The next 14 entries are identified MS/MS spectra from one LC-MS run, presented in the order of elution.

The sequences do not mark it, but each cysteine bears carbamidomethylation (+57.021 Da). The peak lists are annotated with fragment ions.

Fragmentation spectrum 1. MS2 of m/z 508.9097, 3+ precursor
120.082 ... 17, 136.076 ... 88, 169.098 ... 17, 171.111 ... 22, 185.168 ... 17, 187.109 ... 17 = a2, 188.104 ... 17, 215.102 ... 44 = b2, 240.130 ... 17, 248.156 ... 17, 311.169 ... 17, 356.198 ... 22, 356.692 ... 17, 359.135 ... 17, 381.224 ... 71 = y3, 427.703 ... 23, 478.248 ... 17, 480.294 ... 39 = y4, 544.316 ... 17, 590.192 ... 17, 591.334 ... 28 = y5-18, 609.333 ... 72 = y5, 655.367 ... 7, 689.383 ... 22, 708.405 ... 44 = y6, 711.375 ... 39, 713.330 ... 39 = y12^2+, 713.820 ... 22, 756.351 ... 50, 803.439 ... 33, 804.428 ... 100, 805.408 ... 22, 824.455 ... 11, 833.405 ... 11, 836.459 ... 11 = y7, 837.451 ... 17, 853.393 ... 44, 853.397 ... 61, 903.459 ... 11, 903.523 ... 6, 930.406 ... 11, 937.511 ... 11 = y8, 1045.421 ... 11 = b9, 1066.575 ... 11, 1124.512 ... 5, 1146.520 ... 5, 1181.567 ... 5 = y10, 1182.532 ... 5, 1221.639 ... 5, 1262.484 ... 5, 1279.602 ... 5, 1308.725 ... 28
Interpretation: VDEDETQVEVPHK (firm)
Monoisotopic mass: 1523.7104 Da; Cleavages seen: 9 of 12; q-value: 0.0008; Protein match: ABC transporter F family member 4 (LOC101507473, A0A1S2XNE6); Position in protein: 455-467

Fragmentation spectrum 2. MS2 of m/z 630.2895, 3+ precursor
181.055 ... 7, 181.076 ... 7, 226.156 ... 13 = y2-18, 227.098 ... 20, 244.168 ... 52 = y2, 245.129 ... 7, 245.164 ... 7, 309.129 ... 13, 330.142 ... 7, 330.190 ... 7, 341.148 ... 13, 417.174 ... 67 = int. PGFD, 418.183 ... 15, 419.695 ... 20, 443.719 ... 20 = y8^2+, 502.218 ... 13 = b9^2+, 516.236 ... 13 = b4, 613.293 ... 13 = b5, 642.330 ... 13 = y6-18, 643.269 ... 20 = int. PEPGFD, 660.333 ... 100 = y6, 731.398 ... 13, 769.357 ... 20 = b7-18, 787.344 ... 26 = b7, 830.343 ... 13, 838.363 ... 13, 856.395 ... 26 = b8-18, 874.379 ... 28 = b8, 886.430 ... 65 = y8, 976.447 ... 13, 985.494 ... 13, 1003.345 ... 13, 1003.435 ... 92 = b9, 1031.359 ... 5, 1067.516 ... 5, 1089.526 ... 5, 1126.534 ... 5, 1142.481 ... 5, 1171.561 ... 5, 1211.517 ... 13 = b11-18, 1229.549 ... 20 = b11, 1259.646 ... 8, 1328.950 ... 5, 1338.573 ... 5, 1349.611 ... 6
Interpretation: TEREPSSSEPEPGFDPK (good)
Monoisotopic mass: 1887.8487 Da; Cleavages seen: 7 of 16; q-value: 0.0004; Protein match: Protein LOW PSII ACCUMULATION 3, chloroplastic isoform X1 (LOC101509864, A0A1S2YMI8); Position in protein: 52-68

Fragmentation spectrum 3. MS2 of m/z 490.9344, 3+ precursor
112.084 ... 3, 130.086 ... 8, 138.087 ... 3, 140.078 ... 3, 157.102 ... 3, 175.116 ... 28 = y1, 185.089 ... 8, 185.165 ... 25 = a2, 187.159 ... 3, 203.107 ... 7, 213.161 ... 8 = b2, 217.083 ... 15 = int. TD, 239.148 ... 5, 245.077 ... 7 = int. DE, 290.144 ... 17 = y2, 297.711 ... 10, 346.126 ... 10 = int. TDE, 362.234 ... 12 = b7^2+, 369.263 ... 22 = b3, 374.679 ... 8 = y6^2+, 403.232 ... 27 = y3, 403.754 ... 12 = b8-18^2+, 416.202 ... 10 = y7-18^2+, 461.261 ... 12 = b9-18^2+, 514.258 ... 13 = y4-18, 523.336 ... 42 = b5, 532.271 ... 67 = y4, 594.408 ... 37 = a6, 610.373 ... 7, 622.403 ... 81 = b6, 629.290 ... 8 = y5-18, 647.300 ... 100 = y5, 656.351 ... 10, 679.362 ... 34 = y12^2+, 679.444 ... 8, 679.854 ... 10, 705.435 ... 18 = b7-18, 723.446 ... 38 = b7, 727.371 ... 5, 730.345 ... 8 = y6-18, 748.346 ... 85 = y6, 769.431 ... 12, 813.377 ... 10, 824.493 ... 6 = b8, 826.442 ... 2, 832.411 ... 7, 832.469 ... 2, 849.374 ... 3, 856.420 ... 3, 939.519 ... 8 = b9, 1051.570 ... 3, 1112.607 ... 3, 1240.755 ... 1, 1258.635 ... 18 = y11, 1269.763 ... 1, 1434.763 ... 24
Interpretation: IVRPGVTTDEIDR (firm)
Monoisotopic mass: 1469.7838 Da; Cleavages seen: 11 of 12; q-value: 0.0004; Protein match: Methionine aminopeptidase (LOC101510453, A0A1S2Z3D7); Position in protein: 166-178

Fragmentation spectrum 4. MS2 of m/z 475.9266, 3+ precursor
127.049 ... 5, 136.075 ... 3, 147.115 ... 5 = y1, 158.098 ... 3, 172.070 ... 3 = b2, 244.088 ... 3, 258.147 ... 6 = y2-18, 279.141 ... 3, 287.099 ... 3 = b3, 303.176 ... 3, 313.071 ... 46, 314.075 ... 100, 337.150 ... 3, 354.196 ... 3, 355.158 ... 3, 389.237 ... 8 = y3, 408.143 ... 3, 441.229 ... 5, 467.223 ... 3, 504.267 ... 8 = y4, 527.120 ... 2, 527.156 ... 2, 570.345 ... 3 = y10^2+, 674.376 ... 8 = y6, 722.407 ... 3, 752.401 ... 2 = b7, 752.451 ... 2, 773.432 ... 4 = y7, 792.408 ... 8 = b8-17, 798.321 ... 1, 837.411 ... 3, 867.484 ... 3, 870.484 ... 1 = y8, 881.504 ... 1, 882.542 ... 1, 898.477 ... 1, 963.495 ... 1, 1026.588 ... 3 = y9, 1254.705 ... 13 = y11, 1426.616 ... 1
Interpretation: GNDIRPVGIDIEK (firm)
Monoisotopic mass: 1424.7623 Da; Cleavages seen: 9 of 12; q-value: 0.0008; Protein match: Molybdopterin biosynthesis protein CNX1 (LOC101505399, A0A1S2XMX6); Position in protein: 131-143

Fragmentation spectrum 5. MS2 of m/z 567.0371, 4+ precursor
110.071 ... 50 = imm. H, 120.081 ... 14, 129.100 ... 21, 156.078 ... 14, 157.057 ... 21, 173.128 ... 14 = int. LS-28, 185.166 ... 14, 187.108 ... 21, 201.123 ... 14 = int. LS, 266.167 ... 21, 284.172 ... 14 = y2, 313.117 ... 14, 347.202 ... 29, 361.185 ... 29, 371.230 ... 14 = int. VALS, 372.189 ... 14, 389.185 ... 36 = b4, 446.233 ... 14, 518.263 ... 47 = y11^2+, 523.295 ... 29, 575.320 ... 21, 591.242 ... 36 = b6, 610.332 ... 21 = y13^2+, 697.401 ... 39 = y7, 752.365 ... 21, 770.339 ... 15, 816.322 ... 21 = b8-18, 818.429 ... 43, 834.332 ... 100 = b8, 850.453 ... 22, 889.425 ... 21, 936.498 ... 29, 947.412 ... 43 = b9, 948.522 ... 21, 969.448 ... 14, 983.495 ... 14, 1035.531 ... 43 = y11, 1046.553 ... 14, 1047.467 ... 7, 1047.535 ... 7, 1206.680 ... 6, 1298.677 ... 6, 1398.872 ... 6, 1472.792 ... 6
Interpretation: AM[Oxidation]GLSDQDIVALSGGHTIGAAHK (good)
Monoisotopic mass: 2264.1219 Da; Cleavages seen: 8 of 22; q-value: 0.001

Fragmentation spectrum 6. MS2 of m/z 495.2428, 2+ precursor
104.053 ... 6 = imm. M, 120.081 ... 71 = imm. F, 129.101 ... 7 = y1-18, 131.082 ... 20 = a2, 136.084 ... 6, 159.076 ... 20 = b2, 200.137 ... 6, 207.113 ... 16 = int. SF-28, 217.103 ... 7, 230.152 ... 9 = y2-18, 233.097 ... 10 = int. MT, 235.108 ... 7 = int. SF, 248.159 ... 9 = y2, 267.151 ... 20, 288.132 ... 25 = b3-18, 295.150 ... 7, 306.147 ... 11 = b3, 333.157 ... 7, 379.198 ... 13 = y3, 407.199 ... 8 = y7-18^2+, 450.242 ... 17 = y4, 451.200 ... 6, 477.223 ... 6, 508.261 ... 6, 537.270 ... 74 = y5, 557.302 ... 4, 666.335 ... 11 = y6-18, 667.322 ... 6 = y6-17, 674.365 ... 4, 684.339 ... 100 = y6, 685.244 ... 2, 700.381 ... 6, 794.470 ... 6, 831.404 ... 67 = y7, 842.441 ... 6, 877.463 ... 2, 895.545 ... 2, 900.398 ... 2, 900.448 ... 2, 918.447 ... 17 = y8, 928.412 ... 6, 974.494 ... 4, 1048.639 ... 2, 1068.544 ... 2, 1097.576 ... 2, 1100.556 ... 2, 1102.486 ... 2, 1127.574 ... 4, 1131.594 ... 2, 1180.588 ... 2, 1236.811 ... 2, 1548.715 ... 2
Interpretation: ASFFSAMTK (firm)
Monoisotopic mass: 988.4688 Da; Cleavages seen: 7 of 8; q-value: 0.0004; Protein match: Pyruvate kinase (LOC101509608, A0A1S2Y0Y3); Position in protein: 23-31

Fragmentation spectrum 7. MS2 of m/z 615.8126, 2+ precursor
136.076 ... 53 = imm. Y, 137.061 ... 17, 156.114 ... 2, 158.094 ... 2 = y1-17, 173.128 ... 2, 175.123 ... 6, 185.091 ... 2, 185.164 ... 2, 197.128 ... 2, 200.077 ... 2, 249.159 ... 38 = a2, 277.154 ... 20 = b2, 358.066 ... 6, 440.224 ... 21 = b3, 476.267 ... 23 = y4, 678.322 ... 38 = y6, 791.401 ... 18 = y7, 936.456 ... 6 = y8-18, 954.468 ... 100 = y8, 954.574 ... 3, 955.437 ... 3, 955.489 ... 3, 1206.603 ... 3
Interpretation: YIYLSDGMIR (good)
Monoisotopic mass: 1229.6114 Da; Cleavages seen: 4 of 9; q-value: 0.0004; Protein match: 4-alpha-glucanotransferase (LOC101500626, A0A1S2XTD7); Position in protein: 251-260

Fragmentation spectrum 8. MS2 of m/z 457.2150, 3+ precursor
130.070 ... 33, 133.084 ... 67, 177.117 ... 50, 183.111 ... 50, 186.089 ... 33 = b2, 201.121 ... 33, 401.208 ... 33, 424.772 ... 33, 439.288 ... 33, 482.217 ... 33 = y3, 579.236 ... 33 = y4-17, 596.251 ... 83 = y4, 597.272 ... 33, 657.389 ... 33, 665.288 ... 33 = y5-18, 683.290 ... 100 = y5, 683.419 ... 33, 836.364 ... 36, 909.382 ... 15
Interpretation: NATWTLSNFCR (good)
Monoisotopic mass: 1368.6245 Da; Cleavages seen: 4 of 10; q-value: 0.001

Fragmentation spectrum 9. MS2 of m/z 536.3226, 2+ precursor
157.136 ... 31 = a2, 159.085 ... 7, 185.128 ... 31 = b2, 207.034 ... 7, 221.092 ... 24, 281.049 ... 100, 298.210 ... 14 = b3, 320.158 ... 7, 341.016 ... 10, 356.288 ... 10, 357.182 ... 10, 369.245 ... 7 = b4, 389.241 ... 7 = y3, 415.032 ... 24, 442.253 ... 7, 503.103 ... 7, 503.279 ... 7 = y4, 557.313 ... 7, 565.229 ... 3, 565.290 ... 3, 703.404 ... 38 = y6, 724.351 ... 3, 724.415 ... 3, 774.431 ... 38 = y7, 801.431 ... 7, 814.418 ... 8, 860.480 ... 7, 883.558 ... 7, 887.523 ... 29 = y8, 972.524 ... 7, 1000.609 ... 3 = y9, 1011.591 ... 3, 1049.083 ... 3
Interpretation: ALLASLNELK (firm)
Monoisotopic mass: 1070.6336 Da; Cleavages seen: 6 of 9; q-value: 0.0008; Protein match: Kinesin-like protein KIN-14B isoform X1 (LOC101494415, A0A1S2YTI9); Position in protein: 1110-1119

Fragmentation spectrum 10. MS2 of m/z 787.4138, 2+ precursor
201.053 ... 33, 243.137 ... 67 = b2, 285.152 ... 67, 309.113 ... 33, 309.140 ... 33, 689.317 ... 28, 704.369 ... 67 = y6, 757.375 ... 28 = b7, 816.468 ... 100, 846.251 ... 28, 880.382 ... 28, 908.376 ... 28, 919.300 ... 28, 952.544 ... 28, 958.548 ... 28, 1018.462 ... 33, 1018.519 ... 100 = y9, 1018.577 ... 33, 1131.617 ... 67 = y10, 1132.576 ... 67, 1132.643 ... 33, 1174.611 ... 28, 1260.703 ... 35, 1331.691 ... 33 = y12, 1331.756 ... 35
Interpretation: IEAELSNICNGILK (good)
Monoisotopic mass: 1572.8181 Da; Cleavages seen: 5 of 13; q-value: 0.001; Protein match: 14-3-3-like protein A-like (1433, I1SUZ0); Position in protein: 95-108

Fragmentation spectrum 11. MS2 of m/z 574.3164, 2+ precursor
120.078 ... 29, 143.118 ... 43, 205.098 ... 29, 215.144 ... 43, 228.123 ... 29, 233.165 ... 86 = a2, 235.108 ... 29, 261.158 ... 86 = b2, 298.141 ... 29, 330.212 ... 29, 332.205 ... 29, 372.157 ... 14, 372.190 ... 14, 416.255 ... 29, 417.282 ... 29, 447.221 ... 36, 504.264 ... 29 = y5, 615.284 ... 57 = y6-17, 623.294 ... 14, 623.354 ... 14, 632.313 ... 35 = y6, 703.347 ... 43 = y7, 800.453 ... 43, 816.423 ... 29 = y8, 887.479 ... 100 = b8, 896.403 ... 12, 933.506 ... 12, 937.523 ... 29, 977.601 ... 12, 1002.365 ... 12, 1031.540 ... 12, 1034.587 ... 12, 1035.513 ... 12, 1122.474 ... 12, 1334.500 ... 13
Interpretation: LFALAQGWGGK (firm)
Monoisotopic mass: 1146.6186 Da; Cleavages seen: 6 of 10; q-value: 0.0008

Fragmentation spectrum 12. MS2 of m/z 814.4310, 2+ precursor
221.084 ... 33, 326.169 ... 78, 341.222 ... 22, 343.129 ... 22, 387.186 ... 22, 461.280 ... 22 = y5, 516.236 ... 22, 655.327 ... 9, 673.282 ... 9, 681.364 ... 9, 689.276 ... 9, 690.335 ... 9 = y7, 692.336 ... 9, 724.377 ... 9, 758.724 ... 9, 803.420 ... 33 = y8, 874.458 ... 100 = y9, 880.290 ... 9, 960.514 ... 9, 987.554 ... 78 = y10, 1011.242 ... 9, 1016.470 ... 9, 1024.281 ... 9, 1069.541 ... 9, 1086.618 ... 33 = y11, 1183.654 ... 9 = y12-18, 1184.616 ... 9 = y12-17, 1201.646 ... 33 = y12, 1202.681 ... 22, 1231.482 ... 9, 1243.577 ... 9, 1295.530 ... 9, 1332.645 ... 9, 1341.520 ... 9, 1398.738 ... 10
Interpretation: ESPLDVIAINDTGGVK (good)
Monoisotopic mass: 1626.8465 Da; Cleavages seen: 7 of 15; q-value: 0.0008; Protein match: Glyceraldehyde-3-phosphate dehydrogenase (LOC101493610, A0A1S2XQX3); Position in protein: 94-109

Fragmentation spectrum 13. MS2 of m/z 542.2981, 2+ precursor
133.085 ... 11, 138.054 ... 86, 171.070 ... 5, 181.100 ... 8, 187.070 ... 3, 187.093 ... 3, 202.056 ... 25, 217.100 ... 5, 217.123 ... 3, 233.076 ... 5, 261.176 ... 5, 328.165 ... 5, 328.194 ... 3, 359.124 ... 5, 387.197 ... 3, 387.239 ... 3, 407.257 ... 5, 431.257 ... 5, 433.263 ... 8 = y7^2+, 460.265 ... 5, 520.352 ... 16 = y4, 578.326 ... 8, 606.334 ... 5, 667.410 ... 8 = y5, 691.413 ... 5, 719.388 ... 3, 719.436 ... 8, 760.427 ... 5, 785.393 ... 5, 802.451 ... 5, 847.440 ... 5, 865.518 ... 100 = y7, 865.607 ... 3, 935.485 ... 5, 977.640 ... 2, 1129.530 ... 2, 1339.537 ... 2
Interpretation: AM[Oxidation]PTFLFLK (good)
Monoisotopic mass: 1082.5834 Da; Cleavages seen: 3 of 8; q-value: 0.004

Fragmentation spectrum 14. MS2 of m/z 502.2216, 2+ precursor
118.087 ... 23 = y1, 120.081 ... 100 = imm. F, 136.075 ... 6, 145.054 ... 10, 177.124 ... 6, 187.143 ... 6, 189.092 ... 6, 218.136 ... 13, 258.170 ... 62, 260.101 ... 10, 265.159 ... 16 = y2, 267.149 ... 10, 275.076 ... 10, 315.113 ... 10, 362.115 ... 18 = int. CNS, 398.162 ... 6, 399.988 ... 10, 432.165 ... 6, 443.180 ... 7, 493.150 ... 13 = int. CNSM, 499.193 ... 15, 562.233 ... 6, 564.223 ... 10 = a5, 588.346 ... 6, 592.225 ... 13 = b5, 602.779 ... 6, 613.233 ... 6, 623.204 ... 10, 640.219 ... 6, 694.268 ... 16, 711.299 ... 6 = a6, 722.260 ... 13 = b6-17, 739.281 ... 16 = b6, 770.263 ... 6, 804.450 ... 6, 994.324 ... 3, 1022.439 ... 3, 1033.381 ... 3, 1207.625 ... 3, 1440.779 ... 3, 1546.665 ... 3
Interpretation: VCNSMFFV (good)
Monoisotopic mass: 1002.4303 Da; Cleavages seen: 3 of 7; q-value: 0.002; Protein match: Protein argonaute 4-like (LOC101514212, A0A1S2XLL1); Position in protein: 899-906

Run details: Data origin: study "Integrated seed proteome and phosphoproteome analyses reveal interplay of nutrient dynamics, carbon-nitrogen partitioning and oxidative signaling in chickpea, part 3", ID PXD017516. Organism(s): Cicer arietinum. Phenol extraction with methanolic ammonium acetate precipitation, TFE-based in-solution trypsin digestion, TiO2 phosphopeptide enrichment; LC-MS/MS on TripleTOF 6600. The protease here was trypsin. MS/MS acquired on TripleTOF 6600.